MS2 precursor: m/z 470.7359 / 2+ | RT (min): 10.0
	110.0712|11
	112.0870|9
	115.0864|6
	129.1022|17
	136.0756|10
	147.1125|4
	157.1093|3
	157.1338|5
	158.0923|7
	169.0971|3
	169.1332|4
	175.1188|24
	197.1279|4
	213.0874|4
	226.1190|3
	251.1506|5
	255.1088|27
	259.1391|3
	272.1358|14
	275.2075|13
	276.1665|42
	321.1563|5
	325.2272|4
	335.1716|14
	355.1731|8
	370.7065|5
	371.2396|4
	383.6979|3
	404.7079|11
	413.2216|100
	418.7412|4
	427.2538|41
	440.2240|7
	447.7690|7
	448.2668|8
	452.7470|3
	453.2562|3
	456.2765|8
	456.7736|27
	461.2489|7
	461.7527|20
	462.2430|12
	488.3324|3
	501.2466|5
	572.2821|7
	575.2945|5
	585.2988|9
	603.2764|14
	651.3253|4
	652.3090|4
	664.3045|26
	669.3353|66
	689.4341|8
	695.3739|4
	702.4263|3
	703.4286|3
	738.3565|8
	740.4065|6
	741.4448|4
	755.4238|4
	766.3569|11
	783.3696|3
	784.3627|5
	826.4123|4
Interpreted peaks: imm R-NH3 = 112.0870; imm Y = 136.0756; y1-H2O = 157.1093; y1-NH3 = 158.0923; int(PA) = 169.0971; y1 = 175.1188; b2-NH3 = 255.1088; b2 = 272.1358; y2-NH3 = 321.1563; y5²⁺ = 335.1716; y6-NH3²⁺ = 404.7079; y6²⁺ = 413.2216; b4 = 440.2240; y3 = 501.2466; y4 = 572.2821; y5-NH3 = 652.3090; y5 = 669.3353; a6 = 738.3565; b6 = 766.3569
Proposed peptide: DRPAYYR
P(correct): 99%
Close rivals: -
Chemical formula: C42H61N13O12; Intensity explained: 46%; Protein match: Uncharacterized protein (Amuc_0326, B2UMW0); Protein's organism: Akkermansia muciniphila; Observed mass: 939.457 Da; Residues whose order the peaks leave open: none

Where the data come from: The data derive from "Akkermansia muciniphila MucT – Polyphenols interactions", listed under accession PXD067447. The sample is from Akkermansia muciniphila ATCC BAA-835. Sample details: strain: MucT (ATCC BAA-835); material: cells; medium: basal medium; treatment: vehicle control; time: 12 h. Enzymatic digestion was performed using trypsin. Spectra were acquired by HCD fragmentation; the instrument was Orbitrap Exploris 480.